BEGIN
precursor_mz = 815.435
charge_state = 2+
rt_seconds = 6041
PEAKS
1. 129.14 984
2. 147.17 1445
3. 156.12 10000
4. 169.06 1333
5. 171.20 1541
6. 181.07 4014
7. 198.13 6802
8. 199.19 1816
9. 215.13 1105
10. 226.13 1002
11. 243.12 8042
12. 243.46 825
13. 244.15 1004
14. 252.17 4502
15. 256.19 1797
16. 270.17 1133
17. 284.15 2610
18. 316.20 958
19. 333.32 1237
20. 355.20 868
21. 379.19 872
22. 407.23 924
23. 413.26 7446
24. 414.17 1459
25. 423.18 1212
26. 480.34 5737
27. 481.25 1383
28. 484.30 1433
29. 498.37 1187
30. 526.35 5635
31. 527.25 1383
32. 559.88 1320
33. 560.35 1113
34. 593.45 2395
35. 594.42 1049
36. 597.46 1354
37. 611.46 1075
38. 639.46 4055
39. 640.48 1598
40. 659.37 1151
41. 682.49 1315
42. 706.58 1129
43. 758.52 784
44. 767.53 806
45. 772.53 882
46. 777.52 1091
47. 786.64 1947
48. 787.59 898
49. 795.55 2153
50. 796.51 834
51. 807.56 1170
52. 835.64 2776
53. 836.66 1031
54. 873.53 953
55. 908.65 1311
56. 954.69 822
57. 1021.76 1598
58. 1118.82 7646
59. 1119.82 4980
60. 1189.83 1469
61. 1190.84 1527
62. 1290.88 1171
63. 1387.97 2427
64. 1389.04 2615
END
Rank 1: [Carbamidomethyl]-ANPTAPWELIFSVK, probability 60% or other, probability 40%
Matched peaks: 147.17 = y1+, 333.32 = y3+, 480.34 = y4+, 593.45 = y5+, 706.58 = y6+, 835.64 = y7+, 1021.76 = y8+, 1118.82 = y9+, 559.88 = y9++, 1189.83 = y10+, 1290.88 = y11+, 1387.97 = y12+, 129.14 = b1+, 243.12 = b2+, 795.55 = b7+, 226.13 = b2-NH3+, 777.52 = b7-H2O+, 484.30 = a5+, 767.53 = a7+, 481.25 = y4+ isotope, 594.42 = y5+ isotope, 796.51 = b7+ isotope, 836.66 = y7+ isotope, 1119.82 = y9+ isotope, 1389.04 = y12+ isotope

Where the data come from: The protease here was trypsin. Fragment ions were generated by HCD. Fragment masses are of low resolution, good to about 0.5 m/z.